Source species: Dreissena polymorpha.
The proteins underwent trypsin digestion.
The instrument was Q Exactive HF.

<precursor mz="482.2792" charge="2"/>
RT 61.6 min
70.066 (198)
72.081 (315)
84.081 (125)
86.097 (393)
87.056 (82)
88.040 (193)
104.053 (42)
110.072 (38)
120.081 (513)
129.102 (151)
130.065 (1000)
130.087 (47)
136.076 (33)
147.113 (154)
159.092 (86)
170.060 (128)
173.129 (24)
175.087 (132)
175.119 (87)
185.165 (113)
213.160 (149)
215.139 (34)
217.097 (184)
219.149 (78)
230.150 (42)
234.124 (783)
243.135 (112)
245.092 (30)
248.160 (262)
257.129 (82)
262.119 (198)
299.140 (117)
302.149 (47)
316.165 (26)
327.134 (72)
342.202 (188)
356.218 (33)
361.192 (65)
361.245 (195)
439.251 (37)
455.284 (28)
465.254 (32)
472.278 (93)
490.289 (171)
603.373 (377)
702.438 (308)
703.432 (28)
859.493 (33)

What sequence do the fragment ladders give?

The precursor at m/z 482.2792, charge 2+, has a neutral mass of 962.544 Da.

y series from the C-terminal end, starting value H2O + H+ (19.018):
y1 147.113: +128.095 = K
y2 248.160: +101.047 = T
y3 361.245: +113.085 = L/I
y4 490.289: +129.044 = E
y5 603.373: +113.084 = L/I
y6 702.438: +99.065 = V
Subtract the last y ion from the whole peptide (MH+): 261.11 = a mass that would fit F + N

We read the b series from the N-terminus, starting from a proton (1.007):
b2 262.119: +261.112 = a mass that would fit F + N
b3 361.192: +99.073 = V

That gives [gap 261.112]VLELTK; these steps do not settle the rest. L is written for L/I.

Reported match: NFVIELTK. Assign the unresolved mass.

Gap 261.112 -> NF (261.111)
Total: 962.544 Da calculated, 962.544 Da from the precursor.

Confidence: very strong, 99%
Interpreted peaks:
y1	147.113
y2	248.160
y3	361.245
y4	490.289
y5	603.373
y6	702.438
b2	262.119
b3	361.192
y1-H2O	129.102
y1-NH3	130.087
y2-H2O	230.150
y4-H2O	472.278
b2-NH3	245.092
a1	87.056
a2	234.124
int VI-CO	185.165
int VI	213.160
int LT	215.139
int IE	243.135
int VIE	342.202
int IEL	356.218
int VIEL	455.284
imm. V	72.081
imm. K-NH3	84.081
imm. L/I	86.097
imm. F	120.081